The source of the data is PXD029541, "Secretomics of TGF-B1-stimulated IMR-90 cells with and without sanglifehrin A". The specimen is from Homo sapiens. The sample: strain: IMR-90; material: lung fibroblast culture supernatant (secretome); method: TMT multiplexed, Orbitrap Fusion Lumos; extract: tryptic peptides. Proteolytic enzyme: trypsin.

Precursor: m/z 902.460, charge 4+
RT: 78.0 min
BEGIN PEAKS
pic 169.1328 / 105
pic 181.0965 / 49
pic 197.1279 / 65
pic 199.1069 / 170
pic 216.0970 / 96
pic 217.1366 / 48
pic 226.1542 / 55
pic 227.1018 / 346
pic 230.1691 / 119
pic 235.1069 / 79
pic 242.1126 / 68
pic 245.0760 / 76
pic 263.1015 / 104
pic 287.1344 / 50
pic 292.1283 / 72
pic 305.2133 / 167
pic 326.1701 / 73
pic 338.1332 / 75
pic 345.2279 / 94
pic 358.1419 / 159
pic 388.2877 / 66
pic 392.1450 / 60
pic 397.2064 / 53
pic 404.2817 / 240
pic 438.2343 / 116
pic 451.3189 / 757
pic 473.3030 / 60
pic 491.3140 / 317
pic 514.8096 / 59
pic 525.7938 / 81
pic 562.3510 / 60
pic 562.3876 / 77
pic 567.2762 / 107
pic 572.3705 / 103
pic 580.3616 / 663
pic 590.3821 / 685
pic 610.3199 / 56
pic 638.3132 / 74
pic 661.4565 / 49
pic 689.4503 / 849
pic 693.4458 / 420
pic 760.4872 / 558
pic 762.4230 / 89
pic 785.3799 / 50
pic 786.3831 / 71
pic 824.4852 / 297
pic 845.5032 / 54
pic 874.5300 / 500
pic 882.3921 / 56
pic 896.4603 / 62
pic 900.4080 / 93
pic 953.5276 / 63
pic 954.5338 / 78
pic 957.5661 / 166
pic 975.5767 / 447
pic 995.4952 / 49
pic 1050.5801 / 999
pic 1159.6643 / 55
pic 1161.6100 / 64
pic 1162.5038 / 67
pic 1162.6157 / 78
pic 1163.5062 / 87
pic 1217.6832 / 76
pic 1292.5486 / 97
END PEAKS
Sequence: [+304.2071]-VSVVANTPSGPVEAFDFDEYQPEMLEK[+304.2071]
Posterior probability: 0.99
Modified residues: a TMTpro tag on the N-terminus and a TMTpro tag on K27
Formula: C150[13C]14H250N32[15N]4O52S
Calculated monoisotopic mass: 3605.8097 Da
Explained intensity: 86%
Cleavages seen: 14 of 26
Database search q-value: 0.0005
Protein: Collagen alpha-3(VI) chain (COL6A3, P12111)
Residues: 1887-1913
Neutral mass: 3605.811 Da
Fragment annotation:
BEGIN PEAKS
pic 169.1328 / 105 <int(PV-CO)>
pic 181.0965 / 49 <int(TP-H2O)>
pic 197.1279 / 65 <int(PV)>
pic 199.1069 / 170 <int(TP)>
pic 216.0970 / 96 <int(NT)>
pic 217.1366 / 48 <?>
pic 226.1542 / 55 <?>
pic 227.1018 / 346 <int(PE)>
pic 230.1691 / 119 <?>
pic 235.1069 / 79 <int(FD-CO)>
pic 242.1126 / 68 <int(PSG)>
pic 245.0760 / 76 <int(DE)>
pic 263.1015 / 104 <int(FD)>
pic 287.1344 / 50 <int(ANT)>
pic 292.1283 / 72 <int(YQ)>
pic 305.2133 / 167 <intact tag>
pic 326.1701 / 73 <int(PVE)>
pic 338.1332 / 75 <?>
pic 345.2279 / 94 <?>
pic 358.1419 / 159 <int(PEM)>
pic 388.2877 / 66 <?>
pic 392.1450 / 60 <int(FDE)>
pic 397.2064 / 53 <int(PVEA)>
pic 404.2817 / 240 <b1>
pic 438.2343 / 116 <int(PSGPV)>
pic 451.3189 / 757 <y1>
pic 473.3030 / 60 <b2-H2O>
pic 491.3140 / 317 <b2>
pic 514.8096 / 59 <?>
pic 525.7938 / 81 <y6^2+>
pic 562.3510 / 60 <y2-H2O>
pic 562.3876 / 77 <a3>
pic 567.2762 / 107 <int(PSGPVE)>
pic 572.3705 / 103 <b3-H2O>
pic 580.3616 / 663 <y2>
pic 590.3821 / 685 <b3>
pic 610.3199 / 56 <?>
pic 638.3132 / 74 <?>
pic 661.4565 / 49 <a4>
pic 689.4503 / 849 <b4>
pic 693.4458 / 420 <y3>
pic 760.4872 / 558 <b5>
pic 762.4230 / 89 <?>
pic 785.3799 / 50 <?>
pic 786.3831 / 71 <?>
pic 824.4852 / 297 <y4>
pic 845.5032 / 54 <?>
pic 874.5300 / 500 <b6>
pic 882.3921 / 56 <?>
pic 896.4603 / 62 <?>
pic 900.4080 / 93 <?>
pic 953.5276 / 63 <y5>
pic 954.5338 / 78 <?>
pic 957.5661 / 166 <b7-H2O>
pic 975.5767 / 447 <b7>
pic 995.4952 / 49 <?>
pic 1050.5801 / 999 <y6>
pic 1159.6643 / 55 <b9>
pic 1161.6100 / 64 <y7-NH3>
pic 1162.5038 / 67 <?>
pic 1162.6157 / 78 <y7-NH3 isotope>
pic 1163.5062 / 87 <?>
pic 1217.6832 / 76 <?>
pic 1292.5486 / 97 <?>
END PEAKS